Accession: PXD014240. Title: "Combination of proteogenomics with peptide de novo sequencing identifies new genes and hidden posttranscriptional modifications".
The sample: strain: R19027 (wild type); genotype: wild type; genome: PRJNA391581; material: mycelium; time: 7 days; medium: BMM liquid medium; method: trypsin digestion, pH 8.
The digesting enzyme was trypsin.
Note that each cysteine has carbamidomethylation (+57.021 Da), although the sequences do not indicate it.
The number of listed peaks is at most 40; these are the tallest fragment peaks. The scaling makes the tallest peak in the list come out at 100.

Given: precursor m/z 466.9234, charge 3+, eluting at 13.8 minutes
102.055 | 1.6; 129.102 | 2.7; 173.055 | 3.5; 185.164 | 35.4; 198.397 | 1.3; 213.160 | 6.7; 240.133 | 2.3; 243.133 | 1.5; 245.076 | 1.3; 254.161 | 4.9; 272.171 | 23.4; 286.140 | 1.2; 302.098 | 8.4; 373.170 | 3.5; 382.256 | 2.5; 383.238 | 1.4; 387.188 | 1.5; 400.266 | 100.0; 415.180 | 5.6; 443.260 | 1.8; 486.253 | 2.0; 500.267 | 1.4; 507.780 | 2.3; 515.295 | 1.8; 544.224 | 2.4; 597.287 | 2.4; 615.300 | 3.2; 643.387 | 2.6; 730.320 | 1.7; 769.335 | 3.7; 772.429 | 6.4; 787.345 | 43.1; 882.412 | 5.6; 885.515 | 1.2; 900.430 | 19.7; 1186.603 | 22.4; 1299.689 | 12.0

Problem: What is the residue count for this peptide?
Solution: Residues: 12.

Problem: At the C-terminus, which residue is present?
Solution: Lysine (K).

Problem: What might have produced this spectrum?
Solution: VLGDEIEKDPRK
Assignment confidence: 0.99

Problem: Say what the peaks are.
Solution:
102.055	Imm-E
129.102	y1-18
173.055	int(GD)
185.164	a2
213.160	b2
243.133	int(EI)
245.076	int(DE)
254.161	int(PR)
286.140	int(LGD)
302.098	int(GDE)
373.170	int(EKD)
382.256	y3-18
383.238	y3-17
400.266	y3
415.180	int(LGDE)
443.260	y7(2+)
486.253	int(IEKD)
500.267	int(EIEK)
507.780	y8(2+)
515.295	y4
643.387	y5
772.429	y6
885.515	y7
1186.603	y10
1299.689	y11